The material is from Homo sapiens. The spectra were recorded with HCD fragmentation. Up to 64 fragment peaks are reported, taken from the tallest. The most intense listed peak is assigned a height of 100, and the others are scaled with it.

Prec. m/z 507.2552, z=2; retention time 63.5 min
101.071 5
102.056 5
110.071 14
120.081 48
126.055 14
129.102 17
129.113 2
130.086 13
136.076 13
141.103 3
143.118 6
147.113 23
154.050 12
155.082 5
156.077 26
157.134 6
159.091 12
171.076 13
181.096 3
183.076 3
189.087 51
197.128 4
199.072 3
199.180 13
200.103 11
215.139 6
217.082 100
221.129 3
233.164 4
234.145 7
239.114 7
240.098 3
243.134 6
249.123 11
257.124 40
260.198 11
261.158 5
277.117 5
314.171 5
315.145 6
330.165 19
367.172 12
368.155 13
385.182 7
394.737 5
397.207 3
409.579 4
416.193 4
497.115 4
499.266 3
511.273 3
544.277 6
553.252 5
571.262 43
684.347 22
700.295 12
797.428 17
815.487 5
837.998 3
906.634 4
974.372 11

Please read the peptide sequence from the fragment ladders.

The precursor ion at m/z 507.2552 carries charge 2+, so its neutral mass is 1012.496 Da.

From the C-terminus, the y series, with water plus one proton (19.018) as its origin:
y1 156.077: +137.059 = H
y2 257.124: +101.047 = T
y3 385.182: +128.058 = Q
y4 571.262: +186.080 = W
y5 684.347: +113.085 = L/I
y6 797.428: +113.081 = L/I
Difference between MH+ and the last y ion: 216.08 = a gap (could be D + T, or E + S, in either order)

b ladder, read from the N-terminal end, beginning with a proton (1.007):
b2 217.082: +216.075 = a gap (could be D + T, or E + S, in either order)
b3 330.165: +113.083 = L/I

Sequence with mass gaps: <gap 216.075>LLWQTH. Each L may be isoleucine.

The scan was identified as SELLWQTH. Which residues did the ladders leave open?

216.075 Da is SE, whose residues add up to 216.075.
The whole peptide comes to 1012.498 Da, against 1012.496 measured.

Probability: 99%
Peak assignments:
101.07	Q immonium
102.06	E immonium
110.07	H immonium
156.08	y1
159.09	W immonium
189.09	a2
199.07	b2-H2O
215.14	internal-EL-CO
217.08	b2
239.11	y2-H2O
243.13	internal-EL
257.12	y2
315.15	internal-WQ
330.17	b3
367.17	y3-H2O
368.16	y3-NH3
385.18	y3
416.19	internal-WQT
553.25	y4-H2O
571.26	y4
684.35	y5
797.43	y6